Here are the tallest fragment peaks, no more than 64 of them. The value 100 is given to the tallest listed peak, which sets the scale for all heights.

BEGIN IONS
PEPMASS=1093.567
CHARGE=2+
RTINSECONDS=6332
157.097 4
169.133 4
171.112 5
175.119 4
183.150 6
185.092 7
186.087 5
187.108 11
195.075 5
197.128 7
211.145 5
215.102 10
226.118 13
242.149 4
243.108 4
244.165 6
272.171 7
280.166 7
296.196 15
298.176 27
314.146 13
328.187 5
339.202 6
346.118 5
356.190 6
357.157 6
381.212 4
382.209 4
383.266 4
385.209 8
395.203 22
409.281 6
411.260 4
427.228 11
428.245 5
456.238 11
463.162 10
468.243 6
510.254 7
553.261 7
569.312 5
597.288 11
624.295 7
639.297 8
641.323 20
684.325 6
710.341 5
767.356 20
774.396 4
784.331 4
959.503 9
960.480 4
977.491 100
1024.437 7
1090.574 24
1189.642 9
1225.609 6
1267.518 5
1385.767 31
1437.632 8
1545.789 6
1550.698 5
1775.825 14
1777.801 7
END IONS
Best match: DVLGANAC[+57.0215]PVVIPIGAEESFK (prob. 0.99)
PTMs: carbamidomethylation on C8 | Molecular formula: C97H156N24O31S | Calculated monoisotopic mass: 2185.1089 Da | Share of listed intensity explained: 65% | Bond coverage: 14 of 20 | Observed mass: 2185.119 Da | Order not shown by the fragments: D1-V2, N6-A7, P9-V10, P13-I14, S19-K21
Peak annotations: 977.491 [y(9)] | 1385.767 [y(13)] | 1090.574 [y(10)] | 641.323 [b(7)] | 767.356 [y(7)] | 296.196 [PVV internal] | 314.146 [GANA internal] | 456.238 [b(5)] | 597.288 [PIGAEE internal] | 187.108 [a(2)] | 215.102 [b(2)] | 1189.642 [y(11)] | 639.297 [y(5)] | 385.209 [b(4)] | 553.261 [b(6)-NH3] | 197.128 [PV internal] | 510.254 [y(4)] | 624.295 [b(7)-NH3] | 339.202 [PIGA internal] | 356.190 [LGAN internal] | 409.281 [PVVI internal] | 468.243 [PIGAE internal] | 357.157 [C[+57.0215]PV internal] | 183.150 [IP-CO internal] | 1545.789 [y(14)] | 710.341 [y(6)] | 186.087 [AN internal] | 211.145 [IP internal] | 171.112 [LG internal] | 346.118 [NAC[+57.0215] internal] | 328.187 [b(3)] | 381.212 [y(3)] | 784.331 [b(8)-NH3] | 243.108 [GAN internal] | 169.133 [PV-CO internal] | 242.149 [LGA internal]

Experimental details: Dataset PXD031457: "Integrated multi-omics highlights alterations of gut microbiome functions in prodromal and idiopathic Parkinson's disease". Sample details: organism: human gut metagenome; material: feces. Proteins were proteolysed with trypsin. MS/MS acquired on Q Exactive HF.